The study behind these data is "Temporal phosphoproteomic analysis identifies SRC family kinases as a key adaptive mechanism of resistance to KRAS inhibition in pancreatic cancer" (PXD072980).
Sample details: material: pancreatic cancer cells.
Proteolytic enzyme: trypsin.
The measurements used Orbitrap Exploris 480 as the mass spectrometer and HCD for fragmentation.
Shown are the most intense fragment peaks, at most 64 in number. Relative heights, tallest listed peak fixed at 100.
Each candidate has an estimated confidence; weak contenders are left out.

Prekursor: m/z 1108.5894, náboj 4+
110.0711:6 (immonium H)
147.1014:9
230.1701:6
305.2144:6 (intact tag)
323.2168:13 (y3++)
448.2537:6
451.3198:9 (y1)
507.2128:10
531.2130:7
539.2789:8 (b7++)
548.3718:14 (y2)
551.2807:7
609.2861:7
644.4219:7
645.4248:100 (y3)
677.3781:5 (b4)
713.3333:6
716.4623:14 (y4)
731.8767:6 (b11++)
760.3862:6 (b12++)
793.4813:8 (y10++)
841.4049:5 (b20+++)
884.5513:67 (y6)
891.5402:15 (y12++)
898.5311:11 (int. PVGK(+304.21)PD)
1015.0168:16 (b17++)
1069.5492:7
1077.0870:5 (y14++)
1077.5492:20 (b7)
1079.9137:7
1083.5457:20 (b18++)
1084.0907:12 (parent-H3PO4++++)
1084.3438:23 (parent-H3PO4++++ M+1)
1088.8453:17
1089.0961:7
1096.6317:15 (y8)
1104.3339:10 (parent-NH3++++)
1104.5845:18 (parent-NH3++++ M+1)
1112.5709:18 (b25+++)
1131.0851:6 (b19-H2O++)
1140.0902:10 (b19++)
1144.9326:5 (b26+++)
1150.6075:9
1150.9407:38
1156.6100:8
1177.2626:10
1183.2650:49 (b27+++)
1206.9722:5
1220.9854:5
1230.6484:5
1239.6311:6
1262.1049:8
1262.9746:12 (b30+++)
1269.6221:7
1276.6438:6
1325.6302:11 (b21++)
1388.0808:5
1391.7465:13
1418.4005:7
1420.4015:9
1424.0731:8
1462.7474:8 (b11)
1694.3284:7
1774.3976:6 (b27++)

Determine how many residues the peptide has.
33 residues in total.

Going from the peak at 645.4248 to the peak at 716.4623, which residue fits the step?
With a residue mass of 71.0371, alanine (A) matches the gap of 71.0375.

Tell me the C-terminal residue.
K (lysine).

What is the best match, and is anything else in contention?
(+304.21)-GSIDREDGSLQGPIGNQHIY(+79.97)QPVGK(+304.21)PDPAAPPK(+304.21)
Assignment confidence: 99%

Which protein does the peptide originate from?
Focal adhesion kinase 1 (PTK2, Q05397), residues 842 to 874.

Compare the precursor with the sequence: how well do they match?
Calculation gives m/z 1108.5874, hence an error of +1.8 ppm.

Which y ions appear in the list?
y1, y2, y3, y4, y6, y8, y10, y12 and y14.